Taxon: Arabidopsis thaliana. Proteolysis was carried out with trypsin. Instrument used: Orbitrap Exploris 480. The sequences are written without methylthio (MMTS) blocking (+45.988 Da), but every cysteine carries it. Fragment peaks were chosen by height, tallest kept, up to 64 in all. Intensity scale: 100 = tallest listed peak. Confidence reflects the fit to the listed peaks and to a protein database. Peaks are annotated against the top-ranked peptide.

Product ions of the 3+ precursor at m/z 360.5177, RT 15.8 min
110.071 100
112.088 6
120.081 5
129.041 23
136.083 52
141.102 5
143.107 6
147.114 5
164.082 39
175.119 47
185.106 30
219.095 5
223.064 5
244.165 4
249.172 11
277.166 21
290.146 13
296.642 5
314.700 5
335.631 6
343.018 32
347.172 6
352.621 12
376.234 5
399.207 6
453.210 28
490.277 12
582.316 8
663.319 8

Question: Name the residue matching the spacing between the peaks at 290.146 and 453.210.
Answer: For a gap of 163.064, the match is tyrosine (Y), with residue mass 163.063.

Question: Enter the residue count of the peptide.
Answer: Length: 8 residues.

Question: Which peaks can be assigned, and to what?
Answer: 175.119 [y1]; 290.146 [y2]; 453.210 [y3]; 164.082 [b1]; 277.166 [b2]; 376.234 [b3]; 490.277 [b4]; 249.172 [a2]; 110.071 [Imm-H]; 112.088 [Imm-R-NH3]

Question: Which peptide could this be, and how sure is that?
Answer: [+26.0157]-HLVNHYDR
Est. probability: 90%

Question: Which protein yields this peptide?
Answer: SH3 domain-containing protein 1 (SH3P1, Q9C865), residues 150 to 157; number of other genes with the same peptide: 3.

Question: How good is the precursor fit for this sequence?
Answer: The theoretical value, m/z 360.5176, yields a relative error of +0.4 ppm.

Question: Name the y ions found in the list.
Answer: y1, y2 and y3.

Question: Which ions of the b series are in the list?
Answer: b1, b2, b3 and b4.